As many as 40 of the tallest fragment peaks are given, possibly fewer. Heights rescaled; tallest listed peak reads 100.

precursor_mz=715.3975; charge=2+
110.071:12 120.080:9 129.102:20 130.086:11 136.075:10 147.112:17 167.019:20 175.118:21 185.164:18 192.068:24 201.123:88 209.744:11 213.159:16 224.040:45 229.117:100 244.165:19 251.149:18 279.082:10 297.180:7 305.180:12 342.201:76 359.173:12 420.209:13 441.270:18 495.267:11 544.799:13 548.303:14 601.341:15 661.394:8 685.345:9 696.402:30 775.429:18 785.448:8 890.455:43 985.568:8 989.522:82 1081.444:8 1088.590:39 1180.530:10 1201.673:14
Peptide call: DILVVDNLKDGTK (confident, 99%)
Monoisotopic mass: 1428.7824 Da
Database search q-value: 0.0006
Measured neutral mass: 1428.780 Da
Residues the ladder does not order: D1-I2, N7-L8, G11-T12
Fragment annotation: 229.117 = b2, 201.123 = a2, 989.522 = y9, 342.201 = b3, 890.455 = y8, 1088.590 = y10, 129.102 = y1-H2O, 775.429 = y7, 185.164 = internal-LV-CO, 441.270 = b4, 147.112 = y1, 213.159 = internal-LV, 601.341 = y11^2+, 1201.673 = y11, 548.303 = y5, 420.209 = y4, 544.799 = y10^2+, 305.180 = y3, 495.267 = y9^2+, 130.086 = y1-NH3

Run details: enzyme=trypsin. The instrument used was Q Exactive HF.